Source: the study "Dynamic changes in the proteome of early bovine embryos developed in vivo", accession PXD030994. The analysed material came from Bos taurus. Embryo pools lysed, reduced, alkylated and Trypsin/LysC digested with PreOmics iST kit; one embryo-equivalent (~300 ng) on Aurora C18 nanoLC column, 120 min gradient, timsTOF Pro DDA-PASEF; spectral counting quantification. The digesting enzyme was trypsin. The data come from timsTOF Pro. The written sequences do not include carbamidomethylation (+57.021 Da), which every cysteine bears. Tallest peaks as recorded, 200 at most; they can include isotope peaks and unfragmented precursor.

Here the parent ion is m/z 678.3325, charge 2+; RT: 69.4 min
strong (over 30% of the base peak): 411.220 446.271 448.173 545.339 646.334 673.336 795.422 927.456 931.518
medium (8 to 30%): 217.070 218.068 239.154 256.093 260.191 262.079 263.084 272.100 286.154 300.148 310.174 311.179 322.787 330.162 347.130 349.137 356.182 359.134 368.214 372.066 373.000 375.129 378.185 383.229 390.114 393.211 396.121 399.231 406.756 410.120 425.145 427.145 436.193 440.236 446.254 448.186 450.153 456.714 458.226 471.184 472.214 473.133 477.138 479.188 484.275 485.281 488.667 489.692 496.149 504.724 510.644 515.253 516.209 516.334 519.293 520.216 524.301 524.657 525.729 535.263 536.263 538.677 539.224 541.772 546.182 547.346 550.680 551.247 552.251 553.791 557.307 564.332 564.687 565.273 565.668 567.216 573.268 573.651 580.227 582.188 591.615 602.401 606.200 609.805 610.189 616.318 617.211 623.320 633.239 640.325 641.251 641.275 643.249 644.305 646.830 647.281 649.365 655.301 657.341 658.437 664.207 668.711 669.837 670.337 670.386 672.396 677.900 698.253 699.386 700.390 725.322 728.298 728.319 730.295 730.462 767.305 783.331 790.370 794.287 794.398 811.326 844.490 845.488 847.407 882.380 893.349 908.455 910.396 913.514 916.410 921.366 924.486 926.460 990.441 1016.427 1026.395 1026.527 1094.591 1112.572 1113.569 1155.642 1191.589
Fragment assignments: y3 +WLK at 446.271; y4 +V at 545.339; y5 +I at 658.437; y7 +DA at 844.490; y8 +S at 931.518; y9 +Y at 1094.591; b3 +M(ox)NY at 425.145; b6 +SDA at 698.253; b7 +I at 811.326; b8 +V at 910.396; y8-H2O at 913.514; y10-NH3 at 1191.589; b5-NH3 at 610.189; b7-NH3 at 794.287; a7 at 783.331; parent-CH4SO^2 at 646.334; parent-CH4SO^2 isotope at 646.830; y7 isotope at 845.488
Putative peptide: M(ox)NYSDAIVWLK
Confidence: very high
Modified residues: oxidation on M1; Molecular formula: C62H94N14O18S; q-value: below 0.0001